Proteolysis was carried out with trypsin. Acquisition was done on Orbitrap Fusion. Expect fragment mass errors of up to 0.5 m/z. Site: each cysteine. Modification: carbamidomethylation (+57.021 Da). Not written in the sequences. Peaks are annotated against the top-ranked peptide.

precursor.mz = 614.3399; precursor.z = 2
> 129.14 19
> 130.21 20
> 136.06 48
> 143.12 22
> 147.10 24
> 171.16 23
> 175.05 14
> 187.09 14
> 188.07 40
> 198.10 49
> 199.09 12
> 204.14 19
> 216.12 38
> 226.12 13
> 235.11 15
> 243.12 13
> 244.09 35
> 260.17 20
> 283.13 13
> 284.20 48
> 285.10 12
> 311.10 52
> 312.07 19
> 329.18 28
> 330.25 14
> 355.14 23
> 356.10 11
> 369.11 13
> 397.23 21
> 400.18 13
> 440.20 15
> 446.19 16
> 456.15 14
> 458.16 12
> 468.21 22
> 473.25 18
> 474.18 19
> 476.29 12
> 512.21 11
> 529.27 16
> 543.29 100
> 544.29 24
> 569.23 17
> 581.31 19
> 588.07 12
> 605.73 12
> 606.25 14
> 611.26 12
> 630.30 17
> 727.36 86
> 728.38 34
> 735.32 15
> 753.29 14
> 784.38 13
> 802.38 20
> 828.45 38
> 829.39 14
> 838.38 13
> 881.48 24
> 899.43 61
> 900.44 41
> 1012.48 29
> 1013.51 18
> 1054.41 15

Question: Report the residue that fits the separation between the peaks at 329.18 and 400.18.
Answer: Here the gap is 71.00, a match for alanine (A) with its residue mass of 71.04.

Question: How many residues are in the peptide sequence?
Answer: 11 amino acid residues.

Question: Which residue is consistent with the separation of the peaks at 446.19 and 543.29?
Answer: The separation is 97.10, consistent with proline (P) at residue mass 97.05.

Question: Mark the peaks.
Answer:
| m/z | ion |
|---|---|
| 147.10 | y1 +K |
| 260.17 | y2 +I |
| 446.19 | y3 +W |
| 543.29 | y4 +P |
| 630.30 | y5 +S |
| 727.36 | y6 +P |
| 828.45 | y7 +T |
| 899.43 | y8 +A |
| 1012.48 | y9 +I |
| 216.12 | b2 +NT |
| 329.18 | b3 +I |
| 400.18 | b4 +A |
| 129.14 | y1-H2O |
| 243.12 | y2-NH3 |
| 881.48 | y8-H2O |
| 198.10 | b2-H2O |
| 311.10 | b3-H2O |
| 581.31 | b6-NH3 |
| 188.07 | a2 |
| 473.25 | a5 |
| 544.29 | y4 iso1 |
| 728.38 | y6 iso1 |
| 829.39 | y7 iso1 |
| 900.44 | y8 iso1 |
| 1013.51 | y9 iso1 |

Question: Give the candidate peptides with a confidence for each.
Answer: NTIATPSPWIK, secure, 99%